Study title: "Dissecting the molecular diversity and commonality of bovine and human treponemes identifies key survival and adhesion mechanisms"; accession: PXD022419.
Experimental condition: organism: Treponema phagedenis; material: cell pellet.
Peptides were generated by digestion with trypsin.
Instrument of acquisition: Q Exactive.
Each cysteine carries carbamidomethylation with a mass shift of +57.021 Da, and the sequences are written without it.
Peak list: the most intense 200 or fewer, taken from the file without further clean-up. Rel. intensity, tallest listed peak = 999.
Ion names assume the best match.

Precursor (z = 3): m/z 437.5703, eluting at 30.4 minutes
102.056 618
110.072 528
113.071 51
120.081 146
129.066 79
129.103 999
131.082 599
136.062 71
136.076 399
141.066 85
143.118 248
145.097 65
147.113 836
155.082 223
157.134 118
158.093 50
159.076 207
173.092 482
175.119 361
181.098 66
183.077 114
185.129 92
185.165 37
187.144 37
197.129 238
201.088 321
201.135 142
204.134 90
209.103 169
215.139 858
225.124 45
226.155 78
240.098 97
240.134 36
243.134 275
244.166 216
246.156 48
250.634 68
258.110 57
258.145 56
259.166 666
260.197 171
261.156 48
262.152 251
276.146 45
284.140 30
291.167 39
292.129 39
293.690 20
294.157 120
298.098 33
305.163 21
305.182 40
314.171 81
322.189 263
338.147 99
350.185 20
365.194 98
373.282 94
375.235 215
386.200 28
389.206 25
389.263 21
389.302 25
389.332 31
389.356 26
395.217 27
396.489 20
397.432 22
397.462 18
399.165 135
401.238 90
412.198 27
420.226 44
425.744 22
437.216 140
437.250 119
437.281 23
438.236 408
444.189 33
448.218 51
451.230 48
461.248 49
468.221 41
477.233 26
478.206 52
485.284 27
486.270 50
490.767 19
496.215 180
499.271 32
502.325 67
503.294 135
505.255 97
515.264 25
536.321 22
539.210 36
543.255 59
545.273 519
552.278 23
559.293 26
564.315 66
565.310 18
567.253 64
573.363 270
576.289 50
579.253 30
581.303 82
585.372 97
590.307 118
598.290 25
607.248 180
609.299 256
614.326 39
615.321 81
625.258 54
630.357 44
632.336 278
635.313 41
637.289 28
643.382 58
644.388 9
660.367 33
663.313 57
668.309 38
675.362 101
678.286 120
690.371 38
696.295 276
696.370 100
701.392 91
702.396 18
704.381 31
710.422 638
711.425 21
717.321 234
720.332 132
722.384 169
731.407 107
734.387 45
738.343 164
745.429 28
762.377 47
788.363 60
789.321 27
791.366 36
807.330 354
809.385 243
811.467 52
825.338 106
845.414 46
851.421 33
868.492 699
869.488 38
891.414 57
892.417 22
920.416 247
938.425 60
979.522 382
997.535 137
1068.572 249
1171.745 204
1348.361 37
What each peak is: 147.113 [y(1)], 260.197 [y(2)], 373.282 [y(3)], 187.144 [y(3)^2+], 502.325 [y(4)], 573.363 [y(5)], 710.422 [y(6)], 811.467 [y(7)], 868.492 [y(8)], 997.535 [y(9)], 499.271 [y(9)^2+], 1068.572 [y(10)], 243.134 [b(2)], 314.171 [b(3)], 738.343 [b(7)], 809.385 [b(8)], 938.425 [b(9)], 129.103 [y(1)-H2O], 425.744 [y(8)-H2O^2+], 979.522 [y(9)-H2O], 590.307 [y(11)-H2O^2+], 225.124 [b(2)-H2O], 720.332 [b(7)-H2O], 791.366 [b(8)-H2O], 920.416 [b(9)-H2O], 215.139 [a(2)], 240.098 [int AEG-H2O], 258.110 [int AEG], 338.147 [int HAE], 451.230 [int HAEL], 102.056 [immonium E], 110.072 [immonium H], 711.425 [y(6) 13C], 869.488 [y(8) 13C]
Suggested sequence: IEAEGTHAELLK 99%
Modifications: none; Error: +1.0 ppm; Matched intensity: 38%; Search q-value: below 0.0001